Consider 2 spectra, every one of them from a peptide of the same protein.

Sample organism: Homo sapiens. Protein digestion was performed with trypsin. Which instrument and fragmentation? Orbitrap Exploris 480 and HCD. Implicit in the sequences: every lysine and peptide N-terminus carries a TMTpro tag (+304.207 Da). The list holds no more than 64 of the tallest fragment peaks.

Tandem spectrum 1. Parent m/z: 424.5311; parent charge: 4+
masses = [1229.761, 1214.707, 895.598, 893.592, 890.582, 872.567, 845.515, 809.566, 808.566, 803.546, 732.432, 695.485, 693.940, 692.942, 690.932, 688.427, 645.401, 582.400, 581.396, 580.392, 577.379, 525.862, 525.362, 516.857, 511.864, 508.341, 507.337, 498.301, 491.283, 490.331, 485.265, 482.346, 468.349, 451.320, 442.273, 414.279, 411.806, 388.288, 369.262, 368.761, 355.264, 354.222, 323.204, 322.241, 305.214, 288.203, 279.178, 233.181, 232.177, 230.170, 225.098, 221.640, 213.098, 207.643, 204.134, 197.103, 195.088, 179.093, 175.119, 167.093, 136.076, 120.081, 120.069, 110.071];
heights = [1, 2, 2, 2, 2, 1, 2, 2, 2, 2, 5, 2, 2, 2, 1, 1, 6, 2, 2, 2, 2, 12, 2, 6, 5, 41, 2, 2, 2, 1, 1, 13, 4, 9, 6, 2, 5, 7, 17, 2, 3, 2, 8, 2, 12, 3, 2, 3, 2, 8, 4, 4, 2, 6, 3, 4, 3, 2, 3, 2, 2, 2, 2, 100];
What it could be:
1. KLLSHGK - 99%
Interpreted peaks:
- 110.071: Imm-H
- 508.341: y2
- 369.262: b1^2
- 482.346: b3^2
- 305.214: whole tag
- 525.862: b4^2
- 451.320: y1
- 323.204: y3^2
- 516.857: b4-H2O^2
- 645.401: y3
- 732.432: y4
- 225.098: internal-SH
- 197.103: internal-SH-CO
- 195.088: internal-HG
- 167.093: internal-HG-CO
- 845.515: y5
- 490.331: y2-H2O

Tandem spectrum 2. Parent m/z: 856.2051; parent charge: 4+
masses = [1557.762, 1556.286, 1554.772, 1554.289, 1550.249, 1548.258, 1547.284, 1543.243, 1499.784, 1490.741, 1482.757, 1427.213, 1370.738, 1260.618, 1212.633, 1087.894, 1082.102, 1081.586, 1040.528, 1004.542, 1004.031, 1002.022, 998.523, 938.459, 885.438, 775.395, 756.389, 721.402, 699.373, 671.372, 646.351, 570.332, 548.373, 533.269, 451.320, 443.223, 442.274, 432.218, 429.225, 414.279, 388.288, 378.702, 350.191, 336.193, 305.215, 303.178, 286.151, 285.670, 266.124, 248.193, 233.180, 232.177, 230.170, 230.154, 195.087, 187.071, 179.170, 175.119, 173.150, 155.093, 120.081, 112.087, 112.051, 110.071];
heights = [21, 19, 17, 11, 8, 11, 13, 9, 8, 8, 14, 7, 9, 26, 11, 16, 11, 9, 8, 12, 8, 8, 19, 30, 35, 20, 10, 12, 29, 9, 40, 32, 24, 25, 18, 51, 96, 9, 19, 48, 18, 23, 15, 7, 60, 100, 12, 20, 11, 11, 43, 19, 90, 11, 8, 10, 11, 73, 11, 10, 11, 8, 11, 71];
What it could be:
1. HQEGEIFDTEKEKYEITEQR - 99%
Interpreted peaks:
- 303.178: y2
- 442.274: b1
- 175.119: y1
- 110.071: Imm-H
- 305.215: whole tag
- 443.223: b5^2
- 414.279: a1
- 646.351: y5
- 885.438: b5
- 570.332: b2
- 938.459: y7
- 699.373: b3
- 1260.618: b8
- 533.269: y4
- 378.702: b4^2
- 285.670: b2^2
- 775.395: y6
- 998.523: b6
- 350.191: b3^2
- 721.402: y12^3
- 286.151: y2-NH3
- 120.081: Imm-F
- 756.389: b4
- 187.071: internal-EG
- 432.218: y3
- 112.087: Imm-R-NH3

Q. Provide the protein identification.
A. Large ribosomal subunit protein eL6 (RPL6, Q02878).

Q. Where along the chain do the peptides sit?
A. KLLSHGK (124-130), HQEGEIFDTEKEKYEITEQR (227-246).

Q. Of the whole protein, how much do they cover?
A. Coverage: 27 of 288 residues, 9%.